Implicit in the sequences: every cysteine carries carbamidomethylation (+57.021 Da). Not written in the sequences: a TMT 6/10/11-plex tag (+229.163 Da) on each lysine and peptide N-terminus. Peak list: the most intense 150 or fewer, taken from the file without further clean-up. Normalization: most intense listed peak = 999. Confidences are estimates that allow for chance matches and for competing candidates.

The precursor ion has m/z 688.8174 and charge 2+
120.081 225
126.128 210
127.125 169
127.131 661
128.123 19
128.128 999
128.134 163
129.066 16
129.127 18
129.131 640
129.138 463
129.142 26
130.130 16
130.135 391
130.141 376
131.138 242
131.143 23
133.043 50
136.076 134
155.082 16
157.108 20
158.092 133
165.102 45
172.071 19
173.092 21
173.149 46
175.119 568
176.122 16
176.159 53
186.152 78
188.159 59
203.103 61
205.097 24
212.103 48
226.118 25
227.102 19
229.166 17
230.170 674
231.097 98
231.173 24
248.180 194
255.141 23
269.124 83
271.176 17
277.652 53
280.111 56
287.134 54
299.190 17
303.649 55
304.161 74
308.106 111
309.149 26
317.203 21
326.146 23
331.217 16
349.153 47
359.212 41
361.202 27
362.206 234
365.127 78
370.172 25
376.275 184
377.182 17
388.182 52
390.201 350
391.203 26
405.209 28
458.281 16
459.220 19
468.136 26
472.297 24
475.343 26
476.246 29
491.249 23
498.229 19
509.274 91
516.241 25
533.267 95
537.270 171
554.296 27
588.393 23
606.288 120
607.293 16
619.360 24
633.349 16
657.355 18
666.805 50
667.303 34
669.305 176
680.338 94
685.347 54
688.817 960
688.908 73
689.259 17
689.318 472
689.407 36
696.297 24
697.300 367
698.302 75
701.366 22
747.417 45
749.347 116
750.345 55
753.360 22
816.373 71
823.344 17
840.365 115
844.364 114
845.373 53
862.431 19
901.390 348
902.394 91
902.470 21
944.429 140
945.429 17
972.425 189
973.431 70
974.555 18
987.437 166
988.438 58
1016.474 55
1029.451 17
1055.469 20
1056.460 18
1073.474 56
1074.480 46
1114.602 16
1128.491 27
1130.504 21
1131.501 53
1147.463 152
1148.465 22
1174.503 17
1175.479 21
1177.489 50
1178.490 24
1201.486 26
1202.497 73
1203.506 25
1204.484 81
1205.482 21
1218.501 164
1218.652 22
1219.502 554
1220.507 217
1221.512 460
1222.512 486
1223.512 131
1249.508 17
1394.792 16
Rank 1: CFCFGATER
Probability correct: 99%
Modifications: only the fixed ones
Formula: C56[13C]4H90N15[15N]O17S2
Theoretical neutral mass: 1375.6216 Da
Precursor mass error: -1.0 ppm
Matched intensity: 69%
Cleavages seen: 8 of 8
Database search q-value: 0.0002
Protein match: Laminin subunit alpha-5 (LAMA5, O15230)
Protein's organism: Homo sapiens
Marked peaks:
| m/z | ion |
|---|---|
| 120.08 | Imm-F |
| 126.13 | tag reporter |
| 127.13 | tag reporter |
| 127.13 | tag reporter |
| 128.12 | tag reporter |
| 128.13 | tag reporter |
| 128.13 | tag reporter |
| 129.07 | GA internal |
| 129.13 | tag reporter |
| 129.13 | tag reporter |
| 129.14 | tag reporter |
| 129.14 | tag reporter |
| 130.13 | tag reporter |
| 130.14 | tag reporter |
| 130.14 | tag reporter |
| 131.14 | tag reporter |
| 131.14 | tag reporter |
| 133.04 | Imm-C(cam) |
| 155.08 | AT-H2O internal |
| 157.11 | y1-H2O |
| 158.09 | y1-NH3 |
| 173.09 | AT internal |
| 175.12 | y1 |
| 176.12 | y1 isotope |
| 203.10 | TE-CO internal |
| 205.10 | FG internal |
| 230.17 | cleaved tag |
| 231.10 | TE internal |
| 231.17 | cleaved tag isotope |
| 280.11 | FC-CO internal |
| 287.13 | y2-NH3 |
| 304.16 | y2 |
| 308.11 | FC internal |
| 362.21 | a1 |
| 365.13 | CFG internal |
| 377.18 | FGAT internal |
| 388.18 | y3-NH3 |
| 390.20 | b1 |
| 391.20 | b1 isotope |
| 405.21 | y3 |
| 459.22 | y4-NH3 |
| 476.25 | y4 |
| 509.27 | a2 |
| 516.24 | y5-NH3 |
| 533.27 | y5 |
| 537.27 | b2 |
| 669.31 | a3 |
| 680.34 | y6 |
| 688.82 | prec^2 |
| 689.32 | prec^2 isotope |
| 697.30 | b3 |
| 698.30 | b3 isotope |
| 816.37 | a4 |
| 823.34 | y7-NH3 |
| 840.37 | y7 |
| 844.36 | b4 |
| 845.37 | b4 isotope |
| 901.39 | b5 |
| 902.39 | b5 isotope |
| 944.43 | a6 |
| 945.43 | a6 isotope |
| 972.43 | b6 |
| 973.43 | b6 isotope |
| 987.44 | y8 |
| 988.44 | y8 isotope |
| 1055.47 | b7-H2O |
| 1073.47 | b7 |
| 1074.48 | b7 isotope |

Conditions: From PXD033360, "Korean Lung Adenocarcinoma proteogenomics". Origin (species): Homo sapiens. Sample conditions: material: lung tissue; clinical group: never-smoker lung adenocarcinoma without EGFR or ALK alteration; extract: tryptic peptides, high-pH reversed-phase fraction, global proteome; fraction: 3. Proteolysis was carried out with trypsin. MS/MS on Q Exactive, fragmentation by HCD.